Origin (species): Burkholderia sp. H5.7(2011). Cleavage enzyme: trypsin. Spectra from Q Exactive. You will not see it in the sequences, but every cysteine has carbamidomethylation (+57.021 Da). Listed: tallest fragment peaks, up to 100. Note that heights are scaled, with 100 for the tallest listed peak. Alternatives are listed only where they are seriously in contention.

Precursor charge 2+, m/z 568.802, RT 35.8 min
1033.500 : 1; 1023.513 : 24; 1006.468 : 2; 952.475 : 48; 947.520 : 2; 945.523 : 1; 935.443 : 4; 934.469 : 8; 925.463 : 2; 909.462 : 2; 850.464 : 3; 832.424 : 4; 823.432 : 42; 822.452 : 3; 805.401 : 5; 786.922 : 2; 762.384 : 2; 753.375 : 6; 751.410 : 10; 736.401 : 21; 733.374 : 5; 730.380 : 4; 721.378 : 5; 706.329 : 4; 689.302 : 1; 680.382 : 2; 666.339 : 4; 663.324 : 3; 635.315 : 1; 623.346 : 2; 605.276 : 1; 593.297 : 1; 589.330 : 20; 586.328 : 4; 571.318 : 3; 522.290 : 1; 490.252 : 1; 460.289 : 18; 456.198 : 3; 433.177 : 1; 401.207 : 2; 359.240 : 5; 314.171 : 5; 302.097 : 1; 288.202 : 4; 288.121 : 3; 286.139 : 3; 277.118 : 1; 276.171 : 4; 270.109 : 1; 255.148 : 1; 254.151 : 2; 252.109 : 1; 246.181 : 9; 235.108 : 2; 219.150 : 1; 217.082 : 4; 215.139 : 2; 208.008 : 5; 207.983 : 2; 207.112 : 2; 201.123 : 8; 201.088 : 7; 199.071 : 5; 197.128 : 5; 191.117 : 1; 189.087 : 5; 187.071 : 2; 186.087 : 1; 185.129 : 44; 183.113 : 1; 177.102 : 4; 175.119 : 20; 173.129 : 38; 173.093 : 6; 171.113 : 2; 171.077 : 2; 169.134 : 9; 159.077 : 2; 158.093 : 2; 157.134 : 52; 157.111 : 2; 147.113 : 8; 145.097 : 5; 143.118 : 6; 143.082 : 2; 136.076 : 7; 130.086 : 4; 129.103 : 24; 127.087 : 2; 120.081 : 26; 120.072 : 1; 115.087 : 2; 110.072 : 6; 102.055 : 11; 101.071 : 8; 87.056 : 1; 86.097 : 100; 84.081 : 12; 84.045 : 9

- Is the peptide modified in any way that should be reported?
  No, there is none to report.

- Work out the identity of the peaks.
  y1 +R at 175.119, y2 +L at 288.202, y3 +A at 359.240, y4 +T at 460.289, y5 +E at 589.330, y6 +F at 736.401, y7 +S at 823.432, y8 +E at 952.475, y9 +A at 1023.513, b2 +LA at 185.129, b3 +E at 314.171, b4 +S at 401.207, y1-NH3 at 158.093, y5-H2O at 571.318, y8-H2O at 934.469, y8-NH3 at 935.443, a2 at 157.134, internal TA-CO at 145.097, internal TA at 173.093, internal ES-CO at 189.087, internal ES-H2O at 199.071, internal AE at 201.088, internal SF-CO at 207.112, internal ES at 217.082, internal SF at 235.108, internal AES-H2O at 270.109, internal FE at 277.118, internal AES at 288.121, E-H2O immonium at 84.045, L/I immonium at 86.097, E immonium at 102.055, F immonium at 120.081

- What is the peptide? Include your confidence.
  LAESFETALR (almost certain)